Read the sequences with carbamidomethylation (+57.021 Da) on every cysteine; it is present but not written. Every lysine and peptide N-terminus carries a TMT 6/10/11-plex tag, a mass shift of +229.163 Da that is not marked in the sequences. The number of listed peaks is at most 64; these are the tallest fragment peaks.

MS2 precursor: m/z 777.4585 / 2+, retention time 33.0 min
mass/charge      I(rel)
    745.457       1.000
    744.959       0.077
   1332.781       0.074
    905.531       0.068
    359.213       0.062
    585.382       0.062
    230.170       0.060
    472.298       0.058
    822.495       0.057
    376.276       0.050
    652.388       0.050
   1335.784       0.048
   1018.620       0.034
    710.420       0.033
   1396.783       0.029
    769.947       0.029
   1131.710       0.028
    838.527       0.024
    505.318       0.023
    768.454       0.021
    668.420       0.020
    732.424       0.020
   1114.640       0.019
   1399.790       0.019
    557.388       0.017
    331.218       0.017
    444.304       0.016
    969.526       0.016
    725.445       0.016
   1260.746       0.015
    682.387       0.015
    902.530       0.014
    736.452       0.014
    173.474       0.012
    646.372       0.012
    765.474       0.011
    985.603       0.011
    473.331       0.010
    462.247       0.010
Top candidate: ELLM(ox)GIFEK
Estimated confidence: 0.99
Other possibilities: n/a
From protein: RNA helicase (CHLRE_04g223850v5, A8IT25)
Location: 41-49
Organism: Chlamydomonas reinhardtii
Stretches of unproven order: none
Fragment annotation: {"intact tag": 230.170, "a1": 331.218, "b1": 359.213, "y1": 376.276, "a2": 444.304, "b2": 472.298, "y2": 505.318, "a3": 557.388, "b3": 585.382, "y3": 652.388, "b4-CH4SO": 668.420, "b5-CH4SO": 725.445, "b4": 732.424, "parent-CH4SO^2+": 745.457, "y4": 765.474, "parent-H2O^2+": 768.454, "y5": 822.495, "b6-CH4SO": 838.527, "b6": 902.530, "y6-CH4SO": 905.531, "y6": 969.526, "y7-CH4SO": 1018.620, "b8-CH4SO": 1114.640}

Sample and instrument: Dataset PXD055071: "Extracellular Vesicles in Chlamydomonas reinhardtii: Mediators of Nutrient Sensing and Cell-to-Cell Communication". Taxonomy: Chlamydomonas reinhardtii. Sample conditions: material: extracellular vesicles from culture medium. The proteins had been digested by trypsin. Spectra from Orbitrap Fusion, fragmentation method HCD.